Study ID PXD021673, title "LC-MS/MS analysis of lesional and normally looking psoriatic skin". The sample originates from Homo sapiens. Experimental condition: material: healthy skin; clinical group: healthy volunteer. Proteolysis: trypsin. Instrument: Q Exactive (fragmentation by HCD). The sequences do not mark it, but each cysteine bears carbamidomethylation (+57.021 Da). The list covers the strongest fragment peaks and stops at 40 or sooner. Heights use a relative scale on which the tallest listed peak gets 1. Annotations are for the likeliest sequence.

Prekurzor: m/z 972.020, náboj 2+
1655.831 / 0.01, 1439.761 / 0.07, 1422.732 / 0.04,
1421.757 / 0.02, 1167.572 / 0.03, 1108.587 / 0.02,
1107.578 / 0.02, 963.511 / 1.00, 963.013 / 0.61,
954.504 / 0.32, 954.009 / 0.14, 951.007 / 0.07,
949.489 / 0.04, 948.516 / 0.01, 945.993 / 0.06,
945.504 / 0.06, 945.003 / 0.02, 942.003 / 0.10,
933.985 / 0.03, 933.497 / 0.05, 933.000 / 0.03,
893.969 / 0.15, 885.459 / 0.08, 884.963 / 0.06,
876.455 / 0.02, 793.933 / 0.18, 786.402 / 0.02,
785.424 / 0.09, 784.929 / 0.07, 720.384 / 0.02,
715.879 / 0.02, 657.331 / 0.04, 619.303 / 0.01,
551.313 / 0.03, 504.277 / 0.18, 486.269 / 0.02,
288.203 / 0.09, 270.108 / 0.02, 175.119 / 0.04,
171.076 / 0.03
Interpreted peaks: y1+ = 175.119, y2+ = 288.203, y4+ = 504.277, y5+ = 619.303, y8+ = 945.504, y9++ = 551.313, y14++ = 793.933, b13+ = 1439.761, b13++ = 720.384, b15+ = 1655.831, b16++ = 884.963, y4-H2O+ = 486.269, y14-H2O++ = 784.929, y14-NH3++ = 785.424, b13-H2O+ = 1421.757, b13-NH3+ = 1422.732, b16-NH3++ = 876.455, precursor-H2O++ = 963.013, precursor-NH3++ = 963.511, b16++ M+1 = 885.459
Interpretation: QLDSIVGERGRLDSELR (0.90)
Modifications: none
Elemental formula: C80H139N27O29
Monoisotopic mass: 1942.0232 Da
Intensity explained: 69%
Bond coverage: 7 of 16
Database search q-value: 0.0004
Precursor neutral mass: 1942.025 Da
Residues whose order the peaks leave open: Q1-D3, S4-E8, G10-L12, S14-E15